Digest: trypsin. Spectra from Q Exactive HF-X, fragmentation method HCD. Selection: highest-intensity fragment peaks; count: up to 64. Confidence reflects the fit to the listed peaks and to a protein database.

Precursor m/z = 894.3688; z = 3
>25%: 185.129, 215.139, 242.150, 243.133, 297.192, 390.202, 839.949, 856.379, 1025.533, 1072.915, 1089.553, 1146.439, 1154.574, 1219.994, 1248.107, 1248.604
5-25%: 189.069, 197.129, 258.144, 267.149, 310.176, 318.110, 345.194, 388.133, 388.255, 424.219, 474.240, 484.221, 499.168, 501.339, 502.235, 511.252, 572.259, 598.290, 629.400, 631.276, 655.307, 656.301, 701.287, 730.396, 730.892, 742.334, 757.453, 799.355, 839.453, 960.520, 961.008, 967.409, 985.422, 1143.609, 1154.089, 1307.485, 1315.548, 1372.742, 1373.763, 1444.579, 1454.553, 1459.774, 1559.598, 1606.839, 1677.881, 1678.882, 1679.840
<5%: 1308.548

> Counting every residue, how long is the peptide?
Peptide length = 25 residues.

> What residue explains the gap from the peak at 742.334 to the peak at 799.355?
The gap equals 57.021 and corresponds to glycine (G), which has a residue mass of 57.021.

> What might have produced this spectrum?
* LEFFGFEDHDETGGDEGGSGSSNYK (confident)

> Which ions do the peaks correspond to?
a2 = 215.139, b2 = 243.133, y2 = 310.176, b3 = 390.202, y3 = 424.219, y4 = 511.252, y5 = 598.290, y6 = 655.307, y7 = 742.334, y8 = 799.355, y9 = 856.379, b8-H2O = 967.409, b8 = 985.422, y21 2+ = 1072.915, y22 2+ = 1146.439, y23 2+ = 1219.994, y14 = 1315.548, y15 = 1444.579, y16 = 1559.598
Likely co-fragmented peptide: LAGMEEEELAFSTKEEQQQLLQK [z=3] - b2 = 185.129, b3 = 242.150, y3 = 388.255, y4 = 501.339, b5 = 502.235, y5 = 629.400, b6 = 631.276, y6 = 757.453, y11 = 1372.742, y12 = 1459.774, y13 = 1606.839, y14 = 1677.881